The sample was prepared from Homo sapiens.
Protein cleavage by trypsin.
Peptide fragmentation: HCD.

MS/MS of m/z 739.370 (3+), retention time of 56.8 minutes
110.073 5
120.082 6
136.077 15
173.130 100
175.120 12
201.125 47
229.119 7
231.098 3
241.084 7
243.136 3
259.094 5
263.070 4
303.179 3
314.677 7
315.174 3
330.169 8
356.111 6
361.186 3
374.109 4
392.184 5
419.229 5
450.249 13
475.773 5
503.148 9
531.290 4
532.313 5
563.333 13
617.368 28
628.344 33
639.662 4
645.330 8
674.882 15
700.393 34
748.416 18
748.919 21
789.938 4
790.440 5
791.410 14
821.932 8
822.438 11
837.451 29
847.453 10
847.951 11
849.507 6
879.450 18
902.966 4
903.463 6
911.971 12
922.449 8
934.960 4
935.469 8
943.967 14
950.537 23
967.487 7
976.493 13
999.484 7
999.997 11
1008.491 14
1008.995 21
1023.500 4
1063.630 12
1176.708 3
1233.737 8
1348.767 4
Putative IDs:
  SLEEDM(ox)FDGLILHHLFQR [99%]
Modifications: oxidation on M6
Molecular formula: C99H150N26O30S
Monoisotopic mass: 2215.0732 Da
Share of listed intensity explained: 78%
Bonds covered: 16 of 17
Source protein: Gamma-parvin (PARVG, Q9HBI0)
Location: 67-84
Measured neutral mass: 2215.088 Da
Peak assignments:
ion	m/z
a2	173.130
b2	201.125
y5	700.393
y6	837.451
y10++	617.368
y7	950.537
y12++ 13C	748.919
y16++ 13C	1008.995
y14++	879.450
y12++	748.416
y11++	674.882
y16++	1008.491
y15++	943.967
y4	563.333
y16-CH4SO++	976.493
y3	450.249
y8	1063.630
y15-CH4SO++	911.971
y1	175.120
y14-CH4SO++ 13C	847.951
y13++ 13C	822.438
y14-CH4SO++	847.453
y15-H2O++ 13C	935.469
y10	1233.737
y13++	821.932
b3	330.169
y16-H2O++	999.484
internal EE-H2O	241.084
Imm-F	120.082
y7++	475.773
Imm-H	110.073
y8++	532.313
y13-CH4SO++ 13C	790.440
y6++	419.229
internal EE	259.094
y13-CH4SO++	789.938
y15-H2O++	934.960
y11	1348.767
internal DM(ox)	263.070
internal EE-CO	231.098
y9	1176.708
internal LE	243.136
y2	303.179